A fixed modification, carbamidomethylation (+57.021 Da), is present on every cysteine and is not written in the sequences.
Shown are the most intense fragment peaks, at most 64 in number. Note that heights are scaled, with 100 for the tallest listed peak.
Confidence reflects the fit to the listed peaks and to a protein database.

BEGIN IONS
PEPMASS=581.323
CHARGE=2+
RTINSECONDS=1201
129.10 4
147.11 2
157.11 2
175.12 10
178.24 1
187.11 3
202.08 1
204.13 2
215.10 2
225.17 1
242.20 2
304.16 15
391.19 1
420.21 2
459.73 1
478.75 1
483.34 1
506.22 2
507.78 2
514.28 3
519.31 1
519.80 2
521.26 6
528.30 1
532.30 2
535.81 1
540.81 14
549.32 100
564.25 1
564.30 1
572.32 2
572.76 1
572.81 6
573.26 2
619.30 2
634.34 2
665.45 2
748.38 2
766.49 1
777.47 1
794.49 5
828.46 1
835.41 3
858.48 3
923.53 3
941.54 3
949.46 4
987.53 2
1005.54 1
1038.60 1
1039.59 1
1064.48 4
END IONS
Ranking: {"RIAM[Oxidation]LKEER": "probable"}
Mods: oxidation on M4
Elemental formula: C48H88N16O15S
Bonds covered: 3 of 8
Stretches of unproven order: I2-E7
Assigned peaks:
157.11: y_1-18
175.12: y_1
242.20: a_2
304.16: y_2
549.32: precursor-64(2+)
572.32: precursor-18(2+)
572.81: precursor-17(2+)
665.45: b_6-64
794.49: b_7-64
828.46: y_7-64
858.48: b_7
923.53: b_8-64
941.54: y_8-64
987.53: b_8
1005.54: y_8

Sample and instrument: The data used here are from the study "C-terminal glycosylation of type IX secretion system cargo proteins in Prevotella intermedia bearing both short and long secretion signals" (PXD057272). Origin (species): Prevotella intermedia ATCC 25611 = DSM 20706. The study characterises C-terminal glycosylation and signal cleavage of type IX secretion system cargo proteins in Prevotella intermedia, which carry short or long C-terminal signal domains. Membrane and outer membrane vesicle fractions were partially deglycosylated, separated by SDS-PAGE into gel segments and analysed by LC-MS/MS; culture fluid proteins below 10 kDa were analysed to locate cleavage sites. Conditions of this sample: strain: ATCC 25611; medium: brain-heart infusion and tryptic soy broth with hemin, vitamin K and cysteine; time: 24 h growth. Digested with trypsin. The instrument used was Orbitrap Fusion Lumos.